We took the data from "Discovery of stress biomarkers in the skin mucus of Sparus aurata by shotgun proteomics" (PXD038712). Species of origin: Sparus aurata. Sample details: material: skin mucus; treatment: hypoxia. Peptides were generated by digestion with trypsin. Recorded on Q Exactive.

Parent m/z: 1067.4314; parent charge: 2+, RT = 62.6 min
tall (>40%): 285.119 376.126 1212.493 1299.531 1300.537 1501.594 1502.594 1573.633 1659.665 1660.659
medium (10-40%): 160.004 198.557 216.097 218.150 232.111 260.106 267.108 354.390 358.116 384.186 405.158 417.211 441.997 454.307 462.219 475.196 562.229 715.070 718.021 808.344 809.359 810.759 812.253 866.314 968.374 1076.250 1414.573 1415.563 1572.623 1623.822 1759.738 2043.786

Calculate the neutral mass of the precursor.
2132.848 Da, i.e. (m/z − 1.00728) × 2.

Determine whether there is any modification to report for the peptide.
Yes, carbamidomethylation on C3, carbamidomethylation on C12 and carbamidomethylation on C13.

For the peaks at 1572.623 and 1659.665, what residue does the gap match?
Taking the difference yields 87.042, in agreement with serine (S), residue mass 87.032.

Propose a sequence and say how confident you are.
* NTC(cam)VSASDSPFC(cam)C(cam)SVDEAK	confident, 99%

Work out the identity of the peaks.
218.15 is y2, 462.22 is y4, 808.34 is y7, 968.37 is y8, 1212.49 is y10, 1299.53 is y11, 1414.57 is y12, 1501.59 is y13, 1572.62 is y14, 1659.67 is y15, 216.10 is b2, 376.13 is b3, 475.20 is b4, 562.23 is b5, 358.12 is b3-18, 232.11 is int(C(cam)V-28), 260.11 is int(C(cam)V), 405.16 is int(PFC(cam)), 1300.54 is y11 isotope, 1502.59 is y13 isotope, 1660.66 is y15 isotope

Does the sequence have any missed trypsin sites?
No site was missed.

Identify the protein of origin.
inorganic diphosphatase (PPA1, A0A671XX14), residues 245 to 263.

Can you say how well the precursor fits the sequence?
Calculated m/z: 1067.4297; error: +1.6 ppm.

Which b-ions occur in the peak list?
b2, b3, b4 and b5.